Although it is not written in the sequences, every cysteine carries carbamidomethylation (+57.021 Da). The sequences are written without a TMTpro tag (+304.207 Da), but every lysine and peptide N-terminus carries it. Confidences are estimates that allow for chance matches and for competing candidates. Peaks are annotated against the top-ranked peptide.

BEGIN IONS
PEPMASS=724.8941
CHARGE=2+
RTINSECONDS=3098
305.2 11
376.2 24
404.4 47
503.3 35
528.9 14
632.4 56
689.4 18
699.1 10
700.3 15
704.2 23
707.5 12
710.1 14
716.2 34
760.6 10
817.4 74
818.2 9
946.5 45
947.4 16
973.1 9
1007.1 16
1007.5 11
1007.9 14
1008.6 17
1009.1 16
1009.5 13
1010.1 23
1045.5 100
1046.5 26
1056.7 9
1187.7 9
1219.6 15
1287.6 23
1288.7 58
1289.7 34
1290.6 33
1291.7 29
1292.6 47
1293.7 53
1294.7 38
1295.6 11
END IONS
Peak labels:
817.4	y8
946.5	y9 +E
1045.5	y10 +V
404.4	b1 +V
503.3	b2 +V
632.4	b3 +E
689.4	b4 +G
1056.7	b8
1187.7	b9 +M
376.2	a1 or y3-NH3
716.2	precursor-H2O^2+
947.4	y9 isotope
1046.5	y10 isotope
Top candidate: VVEGPAQAMSR, probability 99%
Matched intensity: 46%; Bond coverage: 6 of 10; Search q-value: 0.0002; Protein match: Apolipoprotein L2 (APOL2, Q9BQE5); Position in protein: 260-270; Taxon: Homo sapiens; Order taken from the database: P5-A8, S10-R11

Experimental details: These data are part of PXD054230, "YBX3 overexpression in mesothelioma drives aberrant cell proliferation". Sample: Homo sapiens. The sample: material: cultured cells; mixed conditions: mesothelioma patient-derived cell lines 7T, 8T, 13T and healthy primary control cells. The protease used was trypsin. For these measurements the instrument was Orbitrap Fusion Lumos and fragmentation was done by CID. Fragments were measured at unit resolution, so match them within 0.5 m/z.